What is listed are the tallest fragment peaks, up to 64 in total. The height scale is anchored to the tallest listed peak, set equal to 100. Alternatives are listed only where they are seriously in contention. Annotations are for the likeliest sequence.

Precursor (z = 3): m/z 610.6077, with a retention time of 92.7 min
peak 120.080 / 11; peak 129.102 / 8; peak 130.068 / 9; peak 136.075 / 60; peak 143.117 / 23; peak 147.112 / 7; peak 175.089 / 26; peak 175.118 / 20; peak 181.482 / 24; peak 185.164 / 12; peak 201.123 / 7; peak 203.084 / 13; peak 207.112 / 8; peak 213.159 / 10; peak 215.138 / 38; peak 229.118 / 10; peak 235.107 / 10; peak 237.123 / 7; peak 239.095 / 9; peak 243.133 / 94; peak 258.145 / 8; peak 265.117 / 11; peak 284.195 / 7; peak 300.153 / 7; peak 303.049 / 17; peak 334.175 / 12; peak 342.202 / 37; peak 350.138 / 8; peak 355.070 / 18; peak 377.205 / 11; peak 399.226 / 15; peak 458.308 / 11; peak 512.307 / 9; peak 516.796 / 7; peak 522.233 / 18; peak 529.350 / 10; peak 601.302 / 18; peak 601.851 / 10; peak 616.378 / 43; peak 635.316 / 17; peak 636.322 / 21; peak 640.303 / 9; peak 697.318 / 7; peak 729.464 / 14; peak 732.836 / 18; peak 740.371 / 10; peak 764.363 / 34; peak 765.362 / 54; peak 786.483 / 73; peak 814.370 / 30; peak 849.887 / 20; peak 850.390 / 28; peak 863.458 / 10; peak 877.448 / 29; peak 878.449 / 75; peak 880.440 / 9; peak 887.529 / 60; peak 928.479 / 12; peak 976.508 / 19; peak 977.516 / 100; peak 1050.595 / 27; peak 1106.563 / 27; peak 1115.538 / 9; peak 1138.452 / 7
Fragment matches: {"147.11": "y1", "377.21": "y3", "863.46": "y7", "1115.54": "y9", "697.32": "y11(2+)", "732.84": "y12(2+)", "814.37": "y13(2+)", "849.89": "y14(2+)", "203.08": "b2", "129.10": "y1-18", "258.15": "y2-18", "130.07": "y2-17(2+)", "175.09": "a2", "136.08": "immonium Y", "850.39": "y14(2+) M+1"}
Possible peptides:
- MAYADYHDLMEITEK (near certain)
Modified residues: none
Elemental formula: C80H120N18O27S2
Calculated mass: 1828.8012 Da
Share of listed intensity explained: 19%
Cleavages seen: 8 of 14
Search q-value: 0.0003
Source protein: Lysine--tRNA ligase (KARS1, Q15046)
Organism: Homo sapiens
Peptide ends: one end was not made by the enzyme
Residues the ladder does not order: D5-Y6, H7-D8, L9-I12, T13-E14

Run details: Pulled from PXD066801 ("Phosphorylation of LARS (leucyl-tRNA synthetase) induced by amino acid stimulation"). The sample is from Homo sapiens. Conditions of this sample: strain: HEK293T; material: cells; genotype: overexpression of FLAG-tagged LARS; extract: anti-FLAG affinity purification, in-gel digest of LARS band. The proteins had been digested by trypsin. Measurements were performed with Orbitrap Eclipse as the instrument.